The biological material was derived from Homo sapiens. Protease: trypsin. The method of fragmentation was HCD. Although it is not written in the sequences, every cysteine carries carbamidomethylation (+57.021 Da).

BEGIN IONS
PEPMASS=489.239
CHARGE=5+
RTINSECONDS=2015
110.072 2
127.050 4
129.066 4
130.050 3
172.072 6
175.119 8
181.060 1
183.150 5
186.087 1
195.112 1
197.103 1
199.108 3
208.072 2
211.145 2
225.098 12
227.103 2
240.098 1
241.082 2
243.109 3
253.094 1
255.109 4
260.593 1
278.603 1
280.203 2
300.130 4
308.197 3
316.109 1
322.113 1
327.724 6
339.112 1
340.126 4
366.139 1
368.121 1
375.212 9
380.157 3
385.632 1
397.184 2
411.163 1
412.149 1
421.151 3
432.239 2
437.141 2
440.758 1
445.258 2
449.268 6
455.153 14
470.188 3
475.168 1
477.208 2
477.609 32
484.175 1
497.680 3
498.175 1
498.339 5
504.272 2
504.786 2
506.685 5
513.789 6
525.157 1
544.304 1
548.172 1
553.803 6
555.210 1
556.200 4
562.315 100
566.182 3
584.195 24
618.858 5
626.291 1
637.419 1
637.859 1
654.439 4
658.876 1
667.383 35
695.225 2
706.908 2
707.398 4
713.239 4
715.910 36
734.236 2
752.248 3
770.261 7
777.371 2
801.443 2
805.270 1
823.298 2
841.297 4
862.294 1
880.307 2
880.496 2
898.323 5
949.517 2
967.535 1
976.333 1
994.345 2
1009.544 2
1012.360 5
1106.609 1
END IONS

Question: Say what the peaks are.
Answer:
y1+ 175.119
y4+ 498.339
y5+ 654.439
y5++ 327.724
y7++ 449.268
y8++ 513.789
y9++ 562.315
y9+++ 375.212
y10++ 618.858
y11++ 667.383
y11+++ 445.258
y12++ 715.910
y12+++ 477.609
y14++ 801.443
b2+ 225.098
b3+ 340.126
b4+ 455.153
b5+ 584.195
b6+ 713.239
b7+ 770.261
b7++ 385.632
b8+ 841.297
b8++ 421.151
b9+ 898.323
b10+ 1012.360
b10++ 506.685
b11++ 555.210
y5-NH3+ 637.419
y7-NH3+ 880.496
y7-NH3++ 440.758
y8-NH3+ 1009.544
y8-H2O++ 504.786
y9-NH3++ 553.803
y11-NH3++ 658.876
y12-H2O++ 706.908
y12-NH3++ 707.398
b3-H2O+ 322.113
b4-H2O+ 437.141
b5-H2O+ 566.182
b6-H2O+ 695.225
b7-H2O+ 752.248
b8-H2O++ 412.149
b9-H2O+ 880.307
b10-H2O+ 994.345
b10-H2O++ 497.680
b10-NH3++ 498.175
a2+ 197.103
a5+ 556.200
internal-GA 129.066
internal-GN 172.072
internal-PI-CO 183.150
internal-GAG 186.087
internal-PP 195.112
internal-PE-CO 199.108
internal-PI 211.145
internal-PE 227.103
internal-AGN 243.109
internal-HD 253.094
internal-GAGN 300.130
internal-PPI 308.197
internal-HDD 368.121
internal-PEQD 470.188
internal-PEQDR 626.291
H immonium 110.072

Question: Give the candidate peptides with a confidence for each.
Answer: SHDDEEGAGNPPIPEQDRPLLR - 99%